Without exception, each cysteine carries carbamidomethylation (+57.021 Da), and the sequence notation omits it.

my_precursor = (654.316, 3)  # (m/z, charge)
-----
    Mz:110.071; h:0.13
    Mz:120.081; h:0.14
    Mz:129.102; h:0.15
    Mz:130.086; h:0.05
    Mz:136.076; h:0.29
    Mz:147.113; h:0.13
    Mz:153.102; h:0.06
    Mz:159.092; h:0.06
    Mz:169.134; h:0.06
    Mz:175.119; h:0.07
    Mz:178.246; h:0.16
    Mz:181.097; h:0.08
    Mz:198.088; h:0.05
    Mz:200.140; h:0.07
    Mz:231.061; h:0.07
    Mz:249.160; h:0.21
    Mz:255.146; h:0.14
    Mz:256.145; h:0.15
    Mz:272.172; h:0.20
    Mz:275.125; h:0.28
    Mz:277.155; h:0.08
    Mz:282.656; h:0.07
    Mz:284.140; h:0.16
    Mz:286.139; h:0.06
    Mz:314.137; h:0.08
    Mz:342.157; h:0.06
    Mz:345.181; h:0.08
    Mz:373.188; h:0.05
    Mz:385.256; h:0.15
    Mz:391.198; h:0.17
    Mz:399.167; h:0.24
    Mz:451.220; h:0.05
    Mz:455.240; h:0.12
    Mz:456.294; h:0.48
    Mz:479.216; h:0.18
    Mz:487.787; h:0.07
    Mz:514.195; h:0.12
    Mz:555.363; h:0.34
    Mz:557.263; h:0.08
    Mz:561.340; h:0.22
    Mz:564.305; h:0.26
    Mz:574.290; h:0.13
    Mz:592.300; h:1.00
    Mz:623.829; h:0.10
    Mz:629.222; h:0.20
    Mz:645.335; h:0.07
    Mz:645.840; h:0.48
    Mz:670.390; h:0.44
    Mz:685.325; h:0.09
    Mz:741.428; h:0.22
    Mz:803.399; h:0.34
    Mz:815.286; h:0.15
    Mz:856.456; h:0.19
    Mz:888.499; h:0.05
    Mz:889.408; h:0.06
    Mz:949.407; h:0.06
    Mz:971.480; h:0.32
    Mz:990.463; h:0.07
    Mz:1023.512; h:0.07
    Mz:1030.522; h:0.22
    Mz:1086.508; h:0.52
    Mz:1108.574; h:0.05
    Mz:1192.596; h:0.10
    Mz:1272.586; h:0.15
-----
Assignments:
110.071 → Imm-H
120.081 → Imm-F
159.092 → Imm-W
175.119 → y1
231.061 → DD internal
255.146 → y2-NH3
256.145 → PW-CO internal
272.172 → y2
275.125 → b2
284.140 → PW internal
286.139 → ADV internal
314.137 → b3-H2O
342.157 → HGF internal
345.181 → b6²⁺
385.256 → y3
399.167 → PWD internal
451.220 → a4
455.240 → HGFI internal
456.294 → y4
479.216 → b4
514.195 → PWDD internal
555.363 → y5
564.305 → a5
574.290 → b5-H2O
592.300 → b5
629.222 → PWDDD internal
670.390 → y6
685.325 → y12²⁺
741.428 → y7
856.456 → y8
971.480 → y9
990.463 → b8
1086.508 → y10
1272.586 → y11
Possible identities:
1. HHGFIPWDDDADVALPR [very strong, 99%]
Theoretical neutral mass: 1959.9228 Da | Bond coverage: 14 of 16 | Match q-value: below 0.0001 | Observed mass: 1959.926 Da | Order taken from the database: G3-F4

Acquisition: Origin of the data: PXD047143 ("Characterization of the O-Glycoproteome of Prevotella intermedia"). Sampled organism(s): Prevotella intermedia ATCC 25611 = DSM 20706. Recorded for this sample: strain: ATCC 25611. Enzyme: trypsin. Instrument: Orbitrap Fusion Lumos.